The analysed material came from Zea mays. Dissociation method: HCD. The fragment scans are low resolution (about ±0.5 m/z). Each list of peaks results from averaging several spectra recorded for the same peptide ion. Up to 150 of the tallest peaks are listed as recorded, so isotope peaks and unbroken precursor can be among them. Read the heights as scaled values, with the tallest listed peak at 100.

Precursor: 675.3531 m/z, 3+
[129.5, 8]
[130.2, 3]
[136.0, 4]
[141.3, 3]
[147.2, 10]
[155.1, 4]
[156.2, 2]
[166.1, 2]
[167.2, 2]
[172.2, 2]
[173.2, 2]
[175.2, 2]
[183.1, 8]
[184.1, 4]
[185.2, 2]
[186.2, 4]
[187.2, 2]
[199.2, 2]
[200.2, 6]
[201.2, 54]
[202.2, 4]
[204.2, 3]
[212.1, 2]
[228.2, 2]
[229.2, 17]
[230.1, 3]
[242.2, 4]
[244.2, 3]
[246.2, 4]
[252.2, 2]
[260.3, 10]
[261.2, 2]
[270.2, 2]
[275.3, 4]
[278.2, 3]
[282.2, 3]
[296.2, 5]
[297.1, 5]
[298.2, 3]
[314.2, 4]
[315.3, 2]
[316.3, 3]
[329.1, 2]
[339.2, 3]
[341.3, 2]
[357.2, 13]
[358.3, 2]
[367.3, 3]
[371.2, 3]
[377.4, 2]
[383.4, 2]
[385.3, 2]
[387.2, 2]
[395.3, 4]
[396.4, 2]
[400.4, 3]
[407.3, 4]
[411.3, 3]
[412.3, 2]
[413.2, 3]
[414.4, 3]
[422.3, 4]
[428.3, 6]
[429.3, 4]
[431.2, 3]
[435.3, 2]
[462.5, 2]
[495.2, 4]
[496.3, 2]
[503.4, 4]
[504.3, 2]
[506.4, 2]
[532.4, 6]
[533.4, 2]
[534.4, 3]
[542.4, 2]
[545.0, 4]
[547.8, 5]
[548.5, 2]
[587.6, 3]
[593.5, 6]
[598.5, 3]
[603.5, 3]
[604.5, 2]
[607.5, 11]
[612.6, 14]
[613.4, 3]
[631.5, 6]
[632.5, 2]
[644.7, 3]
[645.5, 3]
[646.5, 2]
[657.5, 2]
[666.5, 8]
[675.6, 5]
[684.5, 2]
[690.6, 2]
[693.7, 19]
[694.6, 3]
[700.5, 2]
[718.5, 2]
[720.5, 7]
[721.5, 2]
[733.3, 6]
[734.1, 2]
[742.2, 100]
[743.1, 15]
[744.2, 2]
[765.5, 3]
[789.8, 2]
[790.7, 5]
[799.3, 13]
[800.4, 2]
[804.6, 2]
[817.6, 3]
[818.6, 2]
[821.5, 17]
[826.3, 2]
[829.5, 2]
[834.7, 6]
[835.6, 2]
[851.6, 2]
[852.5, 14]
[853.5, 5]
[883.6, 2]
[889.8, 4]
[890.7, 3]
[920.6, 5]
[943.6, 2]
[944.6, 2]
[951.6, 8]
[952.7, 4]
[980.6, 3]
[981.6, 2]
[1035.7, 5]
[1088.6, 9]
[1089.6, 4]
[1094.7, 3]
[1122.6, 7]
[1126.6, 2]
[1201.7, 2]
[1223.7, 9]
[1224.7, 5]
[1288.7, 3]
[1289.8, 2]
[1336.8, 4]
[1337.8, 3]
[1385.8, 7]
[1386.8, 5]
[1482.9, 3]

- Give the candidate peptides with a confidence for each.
  #1 DLQANPPSLHVSVYNEIK	0.99

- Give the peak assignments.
  147.2 (y1+), 201.2 (a2+), 229.2 (b2+), 242.2 (y2-H2O+), 260.3 (y2+), 339.2 (b3-H2O+), 357.2 (b3+), 358.3 (b3+ M+1), 411.3 (b4-NH3+), 428.3 (b4+), 503.4 (y4+), 666.5 (y5+), 693.7 (y12++), 742.2 (y13++), 765.5 (y6+), 799.3 (y14++), 852.5 (y7+), 853.5 (y7+ M+1), 951.6 (y8+), 952.7 (y8+ M+1), 1088.6 (y9+), 1089.6 (y9+ M+1), 1201.7 (y10+), 1288.7 (y11+), 1289.8 (y11+ M+1), 1385.8 (y12+), 1386.8 (y12+ M+1), 1482.9 (y13+)

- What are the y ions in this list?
  y1, y2, y4, y5, y6, y7, y8, y9, y10, y11, y12, y13 and y14.

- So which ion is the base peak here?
  That's y13++ at m/z 742.2, in other words the last 13 residues (PPSLHVSVYNEIK), charge 2+.

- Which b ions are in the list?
  b2, b3 and b4.

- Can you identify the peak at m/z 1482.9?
  mz=1482.9; ion=y13+; description=the last 13 residues (PPSLHVSVYNEIK), charge 1+